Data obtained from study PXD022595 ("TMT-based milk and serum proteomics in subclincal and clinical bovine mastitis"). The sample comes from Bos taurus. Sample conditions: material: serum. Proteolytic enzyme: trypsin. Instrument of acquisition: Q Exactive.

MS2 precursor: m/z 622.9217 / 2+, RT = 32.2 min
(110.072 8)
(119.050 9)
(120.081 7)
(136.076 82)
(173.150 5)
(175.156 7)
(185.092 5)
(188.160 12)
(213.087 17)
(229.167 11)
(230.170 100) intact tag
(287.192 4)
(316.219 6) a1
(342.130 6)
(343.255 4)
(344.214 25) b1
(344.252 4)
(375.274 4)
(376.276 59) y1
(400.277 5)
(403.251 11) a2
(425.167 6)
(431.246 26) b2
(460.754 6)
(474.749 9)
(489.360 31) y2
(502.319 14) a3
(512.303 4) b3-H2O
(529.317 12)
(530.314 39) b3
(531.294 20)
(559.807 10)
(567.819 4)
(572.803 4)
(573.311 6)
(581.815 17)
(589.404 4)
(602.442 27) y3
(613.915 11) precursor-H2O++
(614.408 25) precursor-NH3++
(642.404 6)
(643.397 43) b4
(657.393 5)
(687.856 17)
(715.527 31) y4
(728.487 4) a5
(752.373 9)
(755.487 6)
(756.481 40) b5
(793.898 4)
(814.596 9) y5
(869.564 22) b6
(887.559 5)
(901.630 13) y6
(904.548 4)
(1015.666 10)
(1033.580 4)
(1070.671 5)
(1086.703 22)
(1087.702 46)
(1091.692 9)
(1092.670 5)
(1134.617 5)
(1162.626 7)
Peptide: [TMT6plex]-NSVLLIK[TMT6plex] (prob. 0.99)
Mods: a TMT 6/10/11-plex tag on the N-terminus and a TMT 6/10/11-plex tag on K7 | Elemental formula: C52[13C]8H107N11[15N]2O14 | Calculated monoisotopic mass: 1243.8270 Da | Share of listed intensity explained: 54% | Bond coverage: 6 of 6 | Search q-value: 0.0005 | Measured neutral mass: 1243.829 Da | Order taken from the database: none